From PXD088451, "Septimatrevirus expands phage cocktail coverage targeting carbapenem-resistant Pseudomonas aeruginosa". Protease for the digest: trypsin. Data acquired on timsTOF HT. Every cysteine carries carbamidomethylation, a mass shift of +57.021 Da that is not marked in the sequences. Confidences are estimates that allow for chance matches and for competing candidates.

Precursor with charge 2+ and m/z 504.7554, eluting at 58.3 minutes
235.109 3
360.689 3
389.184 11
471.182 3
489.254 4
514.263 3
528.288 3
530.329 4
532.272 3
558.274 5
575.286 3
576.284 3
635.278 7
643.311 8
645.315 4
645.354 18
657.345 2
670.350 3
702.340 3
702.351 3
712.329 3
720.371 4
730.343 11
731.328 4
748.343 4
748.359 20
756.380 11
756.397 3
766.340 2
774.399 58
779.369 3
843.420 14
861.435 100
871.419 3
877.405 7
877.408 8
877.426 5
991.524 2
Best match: FSEDRIEL, 0.99
Molecular formula: C44H69N11O16
Calculated monoisotopic mass: 1007.4924 Da
Precursor error: +3.8 ppm
Source protein: Minor capsid protein (A0A6M4B9U3)
Location: 190-197
Observed mass: 1007.496 Da
Order not fixed by the main ion series: none
What each peak is: 235.11 [b2]; 514.26 [internal EDRI]; 530.33 [y4]; 635.28 [b5]; 645.35 [y5]; 720.37 [a6]; 730.34 [b6-H2O]; 731.33 [b6-NH3]; 748.36 [b6]; 756.40 [y6-H2O]; 774.40 [y6]; 843.42 [y7-H2O]; 861.44 [y7]; 877.41 [b7]